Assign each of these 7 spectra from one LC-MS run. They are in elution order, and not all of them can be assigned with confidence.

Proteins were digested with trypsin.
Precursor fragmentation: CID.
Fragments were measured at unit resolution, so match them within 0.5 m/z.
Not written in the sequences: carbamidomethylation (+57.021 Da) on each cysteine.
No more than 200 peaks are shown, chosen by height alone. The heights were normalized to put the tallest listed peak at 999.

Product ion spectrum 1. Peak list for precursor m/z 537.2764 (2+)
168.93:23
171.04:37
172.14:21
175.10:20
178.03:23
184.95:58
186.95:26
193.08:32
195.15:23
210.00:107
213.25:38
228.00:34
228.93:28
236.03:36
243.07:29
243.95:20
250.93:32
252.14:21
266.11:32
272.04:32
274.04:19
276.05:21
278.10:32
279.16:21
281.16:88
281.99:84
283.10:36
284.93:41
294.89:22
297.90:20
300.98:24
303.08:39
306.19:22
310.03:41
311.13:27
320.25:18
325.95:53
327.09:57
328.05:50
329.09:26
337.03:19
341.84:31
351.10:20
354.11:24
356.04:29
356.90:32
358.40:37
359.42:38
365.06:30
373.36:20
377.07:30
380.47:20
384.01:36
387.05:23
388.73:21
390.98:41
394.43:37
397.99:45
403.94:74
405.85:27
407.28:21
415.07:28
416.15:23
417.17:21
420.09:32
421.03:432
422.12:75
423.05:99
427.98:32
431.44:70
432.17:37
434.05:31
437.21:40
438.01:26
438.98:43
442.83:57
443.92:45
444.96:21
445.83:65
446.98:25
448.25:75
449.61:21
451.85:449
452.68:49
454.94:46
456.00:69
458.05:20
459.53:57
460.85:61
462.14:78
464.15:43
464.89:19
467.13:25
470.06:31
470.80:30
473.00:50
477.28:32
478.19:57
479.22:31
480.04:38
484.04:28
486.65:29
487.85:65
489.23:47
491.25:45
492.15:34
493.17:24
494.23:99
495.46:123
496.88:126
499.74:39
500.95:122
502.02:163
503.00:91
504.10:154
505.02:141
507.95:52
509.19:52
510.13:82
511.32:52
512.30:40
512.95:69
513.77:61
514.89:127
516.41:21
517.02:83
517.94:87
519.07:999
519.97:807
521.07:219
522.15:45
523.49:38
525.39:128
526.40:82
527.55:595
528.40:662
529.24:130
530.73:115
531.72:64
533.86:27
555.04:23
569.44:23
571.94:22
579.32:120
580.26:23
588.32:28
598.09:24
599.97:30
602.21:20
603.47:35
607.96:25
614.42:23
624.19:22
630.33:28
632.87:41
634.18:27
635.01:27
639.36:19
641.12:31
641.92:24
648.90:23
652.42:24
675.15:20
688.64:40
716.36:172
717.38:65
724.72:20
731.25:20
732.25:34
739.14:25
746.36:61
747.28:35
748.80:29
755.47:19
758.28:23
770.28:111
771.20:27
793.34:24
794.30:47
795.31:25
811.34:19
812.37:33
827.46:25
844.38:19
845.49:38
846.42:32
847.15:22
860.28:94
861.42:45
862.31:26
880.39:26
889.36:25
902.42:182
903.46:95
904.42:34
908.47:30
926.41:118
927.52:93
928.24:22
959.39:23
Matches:
  GIGEHFEGVK picked at isotope +1 | secure
Annotation: 579.32 [y5] | 716.36 [y6] | 902.42 [y8] | 451.85 [y8++] | 494.23 [b5] | 770.28 [b7] | 926.41 [b9] | 527.55 [prec-H2O++] | 580.26 [y5 13C] | 717.38 [y6 13C] | 771.20 [b7 13C] | 903.46 [y8 13C]

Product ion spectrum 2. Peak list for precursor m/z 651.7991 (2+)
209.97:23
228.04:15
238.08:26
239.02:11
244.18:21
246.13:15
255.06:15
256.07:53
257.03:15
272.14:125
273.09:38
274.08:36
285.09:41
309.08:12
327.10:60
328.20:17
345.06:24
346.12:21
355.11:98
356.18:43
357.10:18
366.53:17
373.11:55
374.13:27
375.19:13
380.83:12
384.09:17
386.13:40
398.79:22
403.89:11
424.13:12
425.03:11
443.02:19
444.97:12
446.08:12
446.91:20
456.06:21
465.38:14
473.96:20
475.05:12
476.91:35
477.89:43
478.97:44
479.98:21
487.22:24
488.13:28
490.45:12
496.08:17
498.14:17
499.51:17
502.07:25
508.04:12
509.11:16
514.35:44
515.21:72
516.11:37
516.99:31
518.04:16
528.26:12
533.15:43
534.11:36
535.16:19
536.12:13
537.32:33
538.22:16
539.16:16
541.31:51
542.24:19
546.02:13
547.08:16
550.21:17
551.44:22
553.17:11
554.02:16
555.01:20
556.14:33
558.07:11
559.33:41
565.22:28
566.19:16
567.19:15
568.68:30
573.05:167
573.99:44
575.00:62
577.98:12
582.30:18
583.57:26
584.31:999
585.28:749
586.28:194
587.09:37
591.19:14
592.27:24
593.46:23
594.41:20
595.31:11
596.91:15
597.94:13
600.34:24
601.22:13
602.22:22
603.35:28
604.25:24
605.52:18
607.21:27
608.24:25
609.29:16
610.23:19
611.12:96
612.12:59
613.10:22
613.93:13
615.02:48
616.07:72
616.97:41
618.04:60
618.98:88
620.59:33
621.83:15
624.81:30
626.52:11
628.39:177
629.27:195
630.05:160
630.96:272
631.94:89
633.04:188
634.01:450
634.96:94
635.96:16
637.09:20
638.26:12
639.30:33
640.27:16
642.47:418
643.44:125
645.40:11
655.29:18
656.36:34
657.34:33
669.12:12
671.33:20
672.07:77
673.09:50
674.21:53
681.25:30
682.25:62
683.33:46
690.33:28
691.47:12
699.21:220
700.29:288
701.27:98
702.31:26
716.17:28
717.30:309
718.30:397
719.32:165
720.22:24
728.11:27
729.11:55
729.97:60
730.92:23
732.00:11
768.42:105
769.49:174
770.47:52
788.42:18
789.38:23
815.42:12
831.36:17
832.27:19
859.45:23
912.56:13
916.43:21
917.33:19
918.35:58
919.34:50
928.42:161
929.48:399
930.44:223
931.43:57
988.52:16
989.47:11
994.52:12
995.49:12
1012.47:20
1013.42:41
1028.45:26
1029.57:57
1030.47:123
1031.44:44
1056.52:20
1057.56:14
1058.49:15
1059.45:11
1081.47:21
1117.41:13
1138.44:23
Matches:
  YGYSDTLEEPK picked at isotope +1 | outside chance
Annotation: 244.18 [y2] | 373.11 [y3] | 918.35 [y8] | 1081.47 [y9] | 929.48 [b8] | 355.11 [y3-H2O] | 1030.47 [a9] | 642.47 [prec-H2O++] | 930.44 [b8 13C]

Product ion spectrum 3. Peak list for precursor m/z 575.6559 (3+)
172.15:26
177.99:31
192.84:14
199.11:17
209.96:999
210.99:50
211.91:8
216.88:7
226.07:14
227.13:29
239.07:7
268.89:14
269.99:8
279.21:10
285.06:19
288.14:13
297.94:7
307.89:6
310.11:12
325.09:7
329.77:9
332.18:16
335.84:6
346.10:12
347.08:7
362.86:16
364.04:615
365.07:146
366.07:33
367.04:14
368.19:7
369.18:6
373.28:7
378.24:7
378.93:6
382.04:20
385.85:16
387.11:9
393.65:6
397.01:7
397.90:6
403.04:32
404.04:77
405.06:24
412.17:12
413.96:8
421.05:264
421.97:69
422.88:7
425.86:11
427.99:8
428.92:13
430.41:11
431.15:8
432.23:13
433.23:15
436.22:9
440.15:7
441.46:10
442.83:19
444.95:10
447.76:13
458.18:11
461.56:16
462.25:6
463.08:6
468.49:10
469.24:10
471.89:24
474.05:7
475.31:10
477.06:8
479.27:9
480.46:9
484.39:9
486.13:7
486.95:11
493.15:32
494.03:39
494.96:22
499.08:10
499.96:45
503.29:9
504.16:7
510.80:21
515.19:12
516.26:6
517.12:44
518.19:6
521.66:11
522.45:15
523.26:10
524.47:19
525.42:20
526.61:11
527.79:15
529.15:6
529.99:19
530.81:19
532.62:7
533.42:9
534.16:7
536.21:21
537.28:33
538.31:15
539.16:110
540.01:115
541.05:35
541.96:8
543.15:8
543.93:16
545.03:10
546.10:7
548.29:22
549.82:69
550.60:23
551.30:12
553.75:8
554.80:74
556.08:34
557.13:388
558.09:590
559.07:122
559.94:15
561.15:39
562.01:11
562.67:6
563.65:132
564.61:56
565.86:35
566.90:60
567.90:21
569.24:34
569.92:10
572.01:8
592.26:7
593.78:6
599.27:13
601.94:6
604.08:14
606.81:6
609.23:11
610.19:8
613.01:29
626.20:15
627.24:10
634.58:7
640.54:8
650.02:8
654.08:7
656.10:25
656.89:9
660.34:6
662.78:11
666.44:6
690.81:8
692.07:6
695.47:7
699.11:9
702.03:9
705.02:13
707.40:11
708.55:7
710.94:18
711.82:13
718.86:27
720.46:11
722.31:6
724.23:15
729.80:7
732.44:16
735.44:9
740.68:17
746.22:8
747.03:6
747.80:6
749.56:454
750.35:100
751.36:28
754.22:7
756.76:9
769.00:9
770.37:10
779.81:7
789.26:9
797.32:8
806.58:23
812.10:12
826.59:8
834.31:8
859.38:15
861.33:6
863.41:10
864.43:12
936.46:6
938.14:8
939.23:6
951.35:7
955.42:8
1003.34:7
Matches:
  LIWNVLEAERPDLR picked at isotope +1 | uncertain
Annotation: 549.82 [y9++] | 749.56 [y12++] | 227.13 [b2] | 613.01 [b10++] | 718.86 [b12++]

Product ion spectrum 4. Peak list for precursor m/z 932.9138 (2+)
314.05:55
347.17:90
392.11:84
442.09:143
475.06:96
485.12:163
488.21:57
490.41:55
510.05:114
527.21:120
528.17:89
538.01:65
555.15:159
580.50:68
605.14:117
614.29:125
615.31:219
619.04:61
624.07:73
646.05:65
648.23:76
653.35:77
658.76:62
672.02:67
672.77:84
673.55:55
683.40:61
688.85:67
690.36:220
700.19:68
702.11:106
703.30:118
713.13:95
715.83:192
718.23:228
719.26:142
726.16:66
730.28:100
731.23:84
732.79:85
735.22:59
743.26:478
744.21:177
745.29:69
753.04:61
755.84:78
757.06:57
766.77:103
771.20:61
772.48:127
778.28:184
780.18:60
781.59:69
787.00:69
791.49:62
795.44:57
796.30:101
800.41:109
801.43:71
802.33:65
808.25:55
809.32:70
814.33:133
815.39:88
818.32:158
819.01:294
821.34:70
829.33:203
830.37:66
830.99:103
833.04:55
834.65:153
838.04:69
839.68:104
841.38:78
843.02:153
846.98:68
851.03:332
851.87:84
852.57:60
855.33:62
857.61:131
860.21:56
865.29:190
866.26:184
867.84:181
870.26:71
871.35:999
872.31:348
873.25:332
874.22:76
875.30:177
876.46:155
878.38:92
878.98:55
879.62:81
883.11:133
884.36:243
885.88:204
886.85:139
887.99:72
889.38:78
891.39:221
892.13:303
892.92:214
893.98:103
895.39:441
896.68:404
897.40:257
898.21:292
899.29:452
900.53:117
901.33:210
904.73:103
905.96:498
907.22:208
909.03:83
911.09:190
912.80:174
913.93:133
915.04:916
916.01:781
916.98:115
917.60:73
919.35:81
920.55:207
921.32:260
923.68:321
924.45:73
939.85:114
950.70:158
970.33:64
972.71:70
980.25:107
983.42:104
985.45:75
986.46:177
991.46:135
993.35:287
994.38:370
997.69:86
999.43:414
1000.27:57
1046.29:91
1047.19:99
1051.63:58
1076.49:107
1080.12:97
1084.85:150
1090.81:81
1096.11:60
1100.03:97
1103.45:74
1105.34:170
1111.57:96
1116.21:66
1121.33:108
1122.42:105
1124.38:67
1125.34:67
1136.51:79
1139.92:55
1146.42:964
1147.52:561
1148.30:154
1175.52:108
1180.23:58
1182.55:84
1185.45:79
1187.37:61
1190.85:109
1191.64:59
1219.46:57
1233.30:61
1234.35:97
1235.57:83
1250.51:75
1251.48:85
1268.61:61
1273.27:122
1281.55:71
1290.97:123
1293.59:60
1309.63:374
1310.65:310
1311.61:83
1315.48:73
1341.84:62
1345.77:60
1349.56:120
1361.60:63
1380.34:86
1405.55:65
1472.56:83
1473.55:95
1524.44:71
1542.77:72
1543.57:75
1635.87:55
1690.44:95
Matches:
  LDYYYFQGAEEYFR picked at isotope +1 | secure
Annotation: 485.12 [y3] | 614.29 [y4] | 743.26 [y5] | 814.33 [y6] | 871.35 [y7] | 999.43 [y8] | 1146.42 [y9] | 1309.63 [y10] | 1472.56 [y11] | 818.32 [y12++] | 392.11 [b3] | 555.15 [b4] | 718.23 [b5] | 865.29 [b6] | 993.35 [b7] | 1250.51 [b10] | 796.30 [y6-H2O] | 700.19 [b5-H2O] | 1103.45 [b9-H2O] | 1361.60 [b11-H2O] | 527.21 [a4] | 923.68 [prec-H2O++] | 744.21 [y5 13C] | 815.39 [y6 13C] | 872.31 [y7 13C] | 1000.27 [y8 13C] | 1147.52 [y9 13C] | 1310.65 [y10 13C] | 1473.55 [y11 13C]

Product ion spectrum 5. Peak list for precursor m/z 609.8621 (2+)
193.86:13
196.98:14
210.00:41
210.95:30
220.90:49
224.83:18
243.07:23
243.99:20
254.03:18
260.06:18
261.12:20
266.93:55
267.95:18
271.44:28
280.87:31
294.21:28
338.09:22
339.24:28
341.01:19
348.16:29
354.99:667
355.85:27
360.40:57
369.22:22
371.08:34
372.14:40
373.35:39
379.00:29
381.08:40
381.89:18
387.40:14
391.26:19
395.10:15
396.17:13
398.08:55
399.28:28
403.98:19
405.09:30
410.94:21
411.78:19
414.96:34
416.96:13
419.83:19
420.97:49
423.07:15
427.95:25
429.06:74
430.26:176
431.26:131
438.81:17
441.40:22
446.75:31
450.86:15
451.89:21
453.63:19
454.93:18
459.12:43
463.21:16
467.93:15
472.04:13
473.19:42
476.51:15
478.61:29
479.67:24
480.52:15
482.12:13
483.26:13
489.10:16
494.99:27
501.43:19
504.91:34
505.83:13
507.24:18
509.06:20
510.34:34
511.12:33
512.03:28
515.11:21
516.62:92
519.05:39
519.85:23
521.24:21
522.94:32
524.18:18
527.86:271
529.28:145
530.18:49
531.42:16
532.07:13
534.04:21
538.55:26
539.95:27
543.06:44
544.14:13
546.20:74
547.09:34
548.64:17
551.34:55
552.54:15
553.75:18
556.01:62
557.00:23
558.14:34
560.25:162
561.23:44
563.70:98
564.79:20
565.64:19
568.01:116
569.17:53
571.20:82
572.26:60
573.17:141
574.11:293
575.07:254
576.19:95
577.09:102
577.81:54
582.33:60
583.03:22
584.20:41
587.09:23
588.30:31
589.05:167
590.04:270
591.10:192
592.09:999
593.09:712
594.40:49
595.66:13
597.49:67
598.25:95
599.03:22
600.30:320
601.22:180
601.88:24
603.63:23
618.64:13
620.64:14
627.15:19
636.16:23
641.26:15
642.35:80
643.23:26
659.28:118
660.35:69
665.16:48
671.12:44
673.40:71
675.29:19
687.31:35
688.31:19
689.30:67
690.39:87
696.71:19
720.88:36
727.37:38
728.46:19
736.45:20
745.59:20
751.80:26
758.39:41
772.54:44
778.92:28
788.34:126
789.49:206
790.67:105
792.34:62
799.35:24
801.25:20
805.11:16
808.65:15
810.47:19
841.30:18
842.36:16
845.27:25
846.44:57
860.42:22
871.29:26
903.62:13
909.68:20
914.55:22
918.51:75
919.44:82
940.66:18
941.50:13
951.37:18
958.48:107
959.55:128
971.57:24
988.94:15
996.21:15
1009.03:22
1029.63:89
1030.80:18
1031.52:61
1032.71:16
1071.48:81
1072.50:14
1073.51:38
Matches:
  ADLEFLVGLLK picked at isotope +1 | secure
Annotation: 430.26 [y4] | 529.28 [y5] | 789.49 [y7] | 918.51 [y8] | 689.30 [b6] | 788.34 [b7] | 958.48 [b9] | 1071.48 [b10] | 600.30 [prec-H2O++] | 530.18 [y5 13C] | 790.67 [y7 13C] | 1072.50 [b10 13C]

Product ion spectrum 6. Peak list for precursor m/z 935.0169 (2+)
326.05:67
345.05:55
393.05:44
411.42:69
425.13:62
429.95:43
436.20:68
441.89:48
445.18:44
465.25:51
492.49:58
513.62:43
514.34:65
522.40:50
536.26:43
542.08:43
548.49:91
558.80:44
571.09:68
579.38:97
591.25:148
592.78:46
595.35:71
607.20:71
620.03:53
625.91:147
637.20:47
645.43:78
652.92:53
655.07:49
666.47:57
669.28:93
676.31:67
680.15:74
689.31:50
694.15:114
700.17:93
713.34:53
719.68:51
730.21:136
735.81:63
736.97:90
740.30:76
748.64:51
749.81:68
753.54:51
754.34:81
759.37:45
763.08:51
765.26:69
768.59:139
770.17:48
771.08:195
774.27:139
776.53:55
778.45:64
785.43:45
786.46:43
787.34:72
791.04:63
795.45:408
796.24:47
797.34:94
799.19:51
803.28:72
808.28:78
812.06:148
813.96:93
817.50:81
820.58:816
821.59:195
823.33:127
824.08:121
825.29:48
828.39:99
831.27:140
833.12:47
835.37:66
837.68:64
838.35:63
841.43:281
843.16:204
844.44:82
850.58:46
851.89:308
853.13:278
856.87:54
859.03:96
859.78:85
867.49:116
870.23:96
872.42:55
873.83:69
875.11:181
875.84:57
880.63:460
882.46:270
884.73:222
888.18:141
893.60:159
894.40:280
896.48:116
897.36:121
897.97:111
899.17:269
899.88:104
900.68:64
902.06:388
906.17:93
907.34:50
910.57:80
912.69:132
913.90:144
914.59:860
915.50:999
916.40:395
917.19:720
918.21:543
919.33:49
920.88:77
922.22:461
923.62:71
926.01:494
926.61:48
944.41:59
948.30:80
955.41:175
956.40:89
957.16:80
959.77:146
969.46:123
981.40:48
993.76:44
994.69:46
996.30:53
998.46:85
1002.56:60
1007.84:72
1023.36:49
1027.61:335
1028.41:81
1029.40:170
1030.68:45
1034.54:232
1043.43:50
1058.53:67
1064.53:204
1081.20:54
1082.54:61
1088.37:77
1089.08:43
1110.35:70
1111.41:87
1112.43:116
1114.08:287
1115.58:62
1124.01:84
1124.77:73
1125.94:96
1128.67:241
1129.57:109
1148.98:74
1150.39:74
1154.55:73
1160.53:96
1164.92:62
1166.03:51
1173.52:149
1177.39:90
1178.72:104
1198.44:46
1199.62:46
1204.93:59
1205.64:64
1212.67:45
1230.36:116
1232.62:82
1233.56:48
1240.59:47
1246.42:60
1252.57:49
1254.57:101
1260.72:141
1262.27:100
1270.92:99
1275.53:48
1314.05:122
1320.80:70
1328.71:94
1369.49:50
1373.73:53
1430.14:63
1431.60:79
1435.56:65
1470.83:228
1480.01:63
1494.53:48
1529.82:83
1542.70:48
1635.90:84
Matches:
  DLPITEATLPLIDLDTK picked at isotope +1 | secure
Annotation: 591.25 [y5] | 817.50 [y7] | 914.59 [y8] | 1027.61 [y9] | 1128.67 [y10] | 1199.62 [y11] | 1328.71 [y12] | 820.58 [y15++] | 326.05 [b3] | 669.28 [b6] | 740.30 [b7] | 841.43 [b8] | 896.48 [y8-H2O] | 522.40 [b5-H2O] | 823.33 [b8-H2O] | 1028.41 [y9 13C] | 1129.57 [y10 13C]

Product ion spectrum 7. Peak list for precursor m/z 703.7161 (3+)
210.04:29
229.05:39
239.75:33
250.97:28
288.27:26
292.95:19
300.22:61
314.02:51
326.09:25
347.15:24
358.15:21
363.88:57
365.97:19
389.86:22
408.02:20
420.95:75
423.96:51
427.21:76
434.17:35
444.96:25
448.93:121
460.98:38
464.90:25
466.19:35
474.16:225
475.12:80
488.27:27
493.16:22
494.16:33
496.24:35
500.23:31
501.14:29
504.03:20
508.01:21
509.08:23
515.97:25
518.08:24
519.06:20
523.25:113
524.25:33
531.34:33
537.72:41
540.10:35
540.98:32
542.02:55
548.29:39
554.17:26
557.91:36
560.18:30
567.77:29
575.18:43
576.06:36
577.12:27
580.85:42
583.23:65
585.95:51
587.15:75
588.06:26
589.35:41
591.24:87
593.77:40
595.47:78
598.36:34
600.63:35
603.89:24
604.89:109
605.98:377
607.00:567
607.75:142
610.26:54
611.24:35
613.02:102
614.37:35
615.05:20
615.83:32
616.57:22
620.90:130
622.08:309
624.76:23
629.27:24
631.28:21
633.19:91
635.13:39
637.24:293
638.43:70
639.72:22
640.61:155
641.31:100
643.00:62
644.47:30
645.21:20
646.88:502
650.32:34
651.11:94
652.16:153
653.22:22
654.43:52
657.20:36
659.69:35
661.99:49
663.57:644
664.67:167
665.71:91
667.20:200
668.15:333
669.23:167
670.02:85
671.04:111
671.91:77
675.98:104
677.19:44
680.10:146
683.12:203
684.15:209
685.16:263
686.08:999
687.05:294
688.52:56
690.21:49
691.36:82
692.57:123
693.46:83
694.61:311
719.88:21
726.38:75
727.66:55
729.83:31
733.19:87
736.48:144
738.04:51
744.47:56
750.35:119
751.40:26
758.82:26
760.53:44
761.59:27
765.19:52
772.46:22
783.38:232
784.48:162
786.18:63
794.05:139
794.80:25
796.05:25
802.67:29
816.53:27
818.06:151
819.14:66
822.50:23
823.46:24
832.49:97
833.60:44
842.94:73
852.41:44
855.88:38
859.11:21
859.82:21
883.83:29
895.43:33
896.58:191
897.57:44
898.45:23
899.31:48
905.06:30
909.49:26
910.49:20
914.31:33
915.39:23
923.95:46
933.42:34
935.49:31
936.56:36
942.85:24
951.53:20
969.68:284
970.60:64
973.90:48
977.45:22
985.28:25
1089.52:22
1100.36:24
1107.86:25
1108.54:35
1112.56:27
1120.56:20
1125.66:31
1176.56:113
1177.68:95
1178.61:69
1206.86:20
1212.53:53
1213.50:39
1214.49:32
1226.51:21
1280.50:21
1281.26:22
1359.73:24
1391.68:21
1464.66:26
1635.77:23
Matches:
  GLPGVVFILPDSYLYPETK picked at isotope +1 | secure
Annotation: 474.16 [y4] | 637.24 [y5] | 750.35 [y6] | 1212.53 [y10] | 607.00 [y10++] | 663.57 [y11++] | 969.68 [y17++] | 523.25 [b6] | 783.38 [b8] | 896.58 [b9] | 448.93 [b9++] | 1108.54 [b11] | 680.10 [b13++] | 736.48 [b14++] | 818.06 [b15++] | 671.04 [b13-H2O++] | 475.12 [y4 13C] | 524.25 [b6 13C] | 638.43 [y5 13C] | 751.40 [y6 13C] | 897.57 [b9 13C] | 1213.50 [y10 13C]